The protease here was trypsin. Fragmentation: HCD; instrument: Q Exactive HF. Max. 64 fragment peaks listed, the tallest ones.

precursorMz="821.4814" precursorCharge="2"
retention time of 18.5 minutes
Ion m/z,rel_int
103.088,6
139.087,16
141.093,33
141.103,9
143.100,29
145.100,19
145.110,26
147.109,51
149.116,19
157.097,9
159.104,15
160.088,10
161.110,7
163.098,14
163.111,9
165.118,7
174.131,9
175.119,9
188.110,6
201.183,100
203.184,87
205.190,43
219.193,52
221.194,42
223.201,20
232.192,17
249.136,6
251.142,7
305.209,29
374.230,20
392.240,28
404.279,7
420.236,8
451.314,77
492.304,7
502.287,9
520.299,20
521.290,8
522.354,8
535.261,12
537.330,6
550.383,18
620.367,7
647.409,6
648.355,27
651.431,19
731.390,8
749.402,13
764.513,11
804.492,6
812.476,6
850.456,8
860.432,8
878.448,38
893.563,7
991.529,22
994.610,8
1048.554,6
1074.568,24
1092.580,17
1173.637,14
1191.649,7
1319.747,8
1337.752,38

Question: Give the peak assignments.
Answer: y1+ +K(itraq8) (451.314) | y2+ +V (550.383) | y3+ +T (651.431) | y4+ +L (764.513) | y5+ +E (893.563) | y6+ +T (994.610) | b1+ +(itraq8)-S (392.240) | b2+ +Q (520.299) | b3+ +Q (648.355) | b4+ +T (749.402) | b5+ +E (878.448) | b6+ +L (991.529) | b7+ +T (1092.580) | b8+ +V (1191.649) | b2-H2O+ (502.287) | b4-H2O+ (731.390) | b5-H2O+ (860.432) | b7-H2O+ (1074.568) | b8-H2O+ (1173.637) | a2+ (492.304) | a3+ (620.367) | a5+ (850.456) | precursor-H2O++ (812.476) | whole tag (305.209)

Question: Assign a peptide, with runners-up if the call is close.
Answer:
  (itraq8)-SQQTELTVK(itraq8) [high, 99%]

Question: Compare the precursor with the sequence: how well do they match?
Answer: Calculated m/z 821.4852 implies an error of -4.6 ppm.

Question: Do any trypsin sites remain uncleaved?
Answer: It has none.

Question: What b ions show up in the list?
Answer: b1, b2, b3, b4, b5, b6, b7 and b8.